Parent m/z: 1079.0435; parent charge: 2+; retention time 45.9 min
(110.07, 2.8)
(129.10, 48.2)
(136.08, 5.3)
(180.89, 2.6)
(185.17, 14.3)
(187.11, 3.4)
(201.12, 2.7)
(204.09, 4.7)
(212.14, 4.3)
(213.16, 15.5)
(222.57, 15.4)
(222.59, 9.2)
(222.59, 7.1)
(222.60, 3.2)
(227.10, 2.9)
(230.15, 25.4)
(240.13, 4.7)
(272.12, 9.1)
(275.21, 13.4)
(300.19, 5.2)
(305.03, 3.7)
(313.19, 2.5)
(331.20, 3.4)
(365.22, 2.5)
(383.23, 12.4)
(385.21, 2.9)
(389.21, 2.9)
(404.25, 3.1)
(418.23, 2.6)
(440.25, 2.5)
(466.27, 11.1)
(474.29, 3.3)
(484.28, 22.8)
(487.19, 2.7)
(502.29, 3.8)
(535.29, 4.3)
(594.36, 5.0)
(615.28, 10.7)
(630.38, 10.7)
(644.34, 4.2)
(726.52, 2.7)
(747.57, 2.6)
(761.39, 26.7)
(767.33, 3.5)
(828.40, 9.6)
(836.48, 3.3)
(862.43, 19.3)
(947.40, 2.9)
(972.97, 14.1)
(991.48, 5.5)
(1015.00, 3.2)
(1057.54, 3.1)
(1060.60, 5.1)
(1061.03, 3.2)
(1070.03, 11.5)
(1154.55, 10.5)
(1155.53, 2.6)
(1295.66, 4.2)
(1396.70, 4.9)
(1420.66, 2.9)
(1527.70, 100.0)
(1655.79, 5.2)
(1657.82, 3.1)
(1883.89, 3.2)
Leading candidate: VLSTTKPFEYETPEMEKK
Chance of being right: 99%
PTMs: none | Formula: C97H153N21O32S | Theoretical neutral mass: 2156.0711 Da | Precursor error: +0.6 ppm | Intensity explained: 76% | Backbone bonds with an ion: 11 of 17 | Organism: Homo sapiens
Matched peaks: y2 = 275.21 | y3 = 404.25 | y4 = 535.29 | y6 = 761.39 | y7 = 862.43 | y8 = 991.48 | y9 = 1154.55 | y12 = 1527.70 | y13 = 1655.79 | y13++ = 828.40 | y16++ = 972.97 | b2 = 213.16 | b3 = 300.19 | b5 = 502.29 | b6 = 630.38 | b11 = 1295.66 | b12 = 1396.70 | y1-H2O = 129.10 | b4-H2O = 383.23 | b5-H2O = 484.28 | a2 = 185.17 | a5 = 474.29 | prec-H2O++ = 1070.03 | LS internal = 201.12 | TK-H2O internal = 212.14 | PE internal = 227.10 | TK internal = 230.15 | TTK-H2O internal = 313.19 | TTK internal = 331.20 | STTK internal = 418.23 | PEME internal = 487.19 | PEMEK internal = 615.28 | immonium Y = 136.08

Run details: The origin of the sample is Homo sapiens. Sample details: material: kidney tissue; method: LC-MS/MS, Q Exactive HF. Digestion of the proteins employed trypsin. MS/MS fragmentation: HCD.